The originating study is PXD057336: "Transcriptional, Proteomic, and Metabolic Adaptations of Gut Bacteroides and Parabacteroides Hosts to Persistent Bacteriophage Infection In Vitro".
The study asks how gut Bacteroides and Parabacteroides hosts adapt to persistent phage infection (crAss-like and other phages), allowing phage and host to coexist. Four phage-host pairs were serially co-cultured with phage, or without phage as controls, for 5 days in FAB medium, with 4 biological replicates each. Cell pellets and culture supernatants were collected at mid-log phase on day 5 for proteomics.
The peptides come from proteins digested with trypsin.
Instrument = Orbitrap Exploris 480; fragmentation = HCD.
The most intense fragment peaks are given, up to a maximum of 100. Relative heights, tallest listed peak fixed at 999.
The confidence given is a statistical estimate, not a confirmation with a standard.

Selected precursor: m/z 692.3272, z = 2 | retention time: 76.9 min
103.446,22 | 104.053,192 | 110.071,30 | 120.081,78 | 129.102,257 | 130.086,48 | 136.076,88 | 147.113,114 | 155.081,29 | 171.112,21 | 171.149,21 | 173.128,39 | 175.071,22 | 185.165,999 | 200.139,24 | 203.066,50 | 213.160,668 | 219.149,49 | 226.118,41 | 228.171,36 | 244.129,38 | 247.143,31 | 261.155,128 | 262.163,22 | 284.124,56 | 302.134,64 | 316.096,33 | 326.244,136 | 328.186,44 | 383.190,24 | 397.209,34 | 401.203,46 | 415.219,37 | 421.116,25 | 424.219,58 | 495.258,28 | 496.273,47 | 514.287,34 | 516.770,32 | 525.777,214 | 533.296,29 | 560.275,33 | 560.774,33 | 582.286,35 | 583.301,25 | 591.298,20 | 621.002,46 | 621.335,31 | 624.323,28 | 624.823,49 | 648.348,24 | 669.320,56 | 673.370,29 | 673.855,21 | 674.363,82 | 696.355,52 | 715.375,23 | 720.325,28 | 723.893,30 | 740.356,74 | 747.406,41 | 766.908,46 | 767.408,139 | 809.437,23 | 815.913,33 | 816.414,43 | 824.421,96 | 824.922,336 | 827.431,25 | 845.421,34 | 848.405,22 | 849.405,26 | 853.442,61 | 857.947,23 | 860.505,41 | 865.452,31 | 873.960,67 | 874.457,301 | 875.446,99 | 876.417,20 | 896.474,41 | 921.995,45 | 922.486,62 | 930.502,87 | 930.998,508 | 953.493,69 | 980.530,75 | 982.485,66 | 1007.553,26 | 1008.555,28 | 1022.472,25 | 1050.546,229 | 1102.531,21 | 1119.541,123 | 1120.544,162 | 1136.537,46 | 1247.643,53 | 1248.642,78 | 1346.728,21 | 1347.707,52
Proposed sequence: DSMPGSLYSDLAK [99%]
Modifications: none
Calculated monoisotopic mass: 1382.6388 Da
Matched intensity: 20%
Bond coverage: 8 of 12
Precursor neutral mass: 1382.640 Da
Order taken from the database: D1-S2, S9-A12
Annotation: y1-H2O+ = 129.102, y10+ = 1050.546, y10++ = 525.777, M immonium = 104.053, y1+ = 147.113, Y immonium = 136.076, y9+ = 953.493, y6+ = 696.355, b2+ = 203.066, y1-NH3+ = 130.086, y8+ = 896.474, y11-H2O++ = 582.286, b3-H2O+ = 316.096, y10-H2O++ = 516.770, y5+ = 533.296, y2-H2O+ = 200.139, y7+ = 809.437, a2+ = 175.071, y11++ = 591.298
Probably co-isolated: LVLVDSVVKHELASSAYNK (3+, m/z 691.38): b2+ = 213.160, y2+ = 261.155, b3+ = 326.244, y3+ = 424.219, y4+ = 495.258, y6+ = 669.320, y7+ = 740.356, y8+ = 853.442, y9+ = 982.485, y10+ = 1119.541, y11+ = 1247.643